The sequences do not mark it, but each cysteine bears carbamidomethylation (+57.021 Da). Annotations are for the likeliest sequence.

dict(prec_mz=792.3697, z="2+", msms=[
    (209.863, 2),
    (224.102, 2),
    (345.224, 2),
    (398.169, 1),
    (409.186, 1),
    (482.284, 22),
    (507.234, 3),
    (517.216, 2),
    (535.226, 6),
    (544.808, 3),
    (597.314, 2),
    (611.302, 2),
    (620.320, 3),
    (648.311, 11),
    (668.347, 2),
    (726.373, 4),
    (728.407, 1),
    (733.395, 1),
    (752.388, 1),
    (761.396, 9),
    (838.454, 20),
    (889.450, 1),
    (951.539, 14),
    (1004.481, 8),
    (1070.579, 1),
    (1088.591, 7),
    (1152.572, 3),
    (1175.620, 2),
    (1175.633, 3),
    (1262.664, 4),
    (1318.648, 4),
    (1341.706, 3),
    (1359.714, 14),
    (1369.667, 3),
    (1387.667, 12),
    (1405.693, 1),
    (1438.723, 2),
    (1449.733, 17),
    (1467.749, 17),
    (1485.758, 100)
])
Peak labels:
345.224,y3
482.284,y4
597.314,y5
668.347,y6
838.454,y8
951.539,y9
1088.591,y10
544.808,y10^2
1175.633,y11
1262.664,y12
1359.714,y13
1070.579,y10-H2O
1341.706,y13-H2O
224.102,b3-H3PO4
398.169,b5-H3PO4
535.226,b6-H3PO4
648.311,b7-H3PO4
761.396,b8-H3PO4
889.450,b10-H3PO4
1004.481,b11-H3PO4
409.186,internal-PSSH
Call: GS(ph)PSSHLLGADHGLR [very strong, 99%]
PTMs: phosphorylation on S2
Calculated mass: 1582.7253 Da
Precursor error: -0.3 ppm
Bonds covered: 10 of 14
Protein match: Pre-mRNA-processing factor 40 homolog B (PRPF40B, Q6NWY9)
Neutral mass: 1582.725 Da
Stretches of unproven order: G1-S2, L8-G9, G13-R15

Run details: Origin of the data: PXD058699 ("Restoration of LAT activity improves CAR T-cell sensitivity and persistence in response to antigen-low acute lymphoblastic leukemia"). The origin of the sample is Homo sapiens. The proteins had been digested by trypsin. Spectrometer: Q Exactive HF-X. Where isotope peaks gave a fragment's charge, it was converted to its singly charged m/z.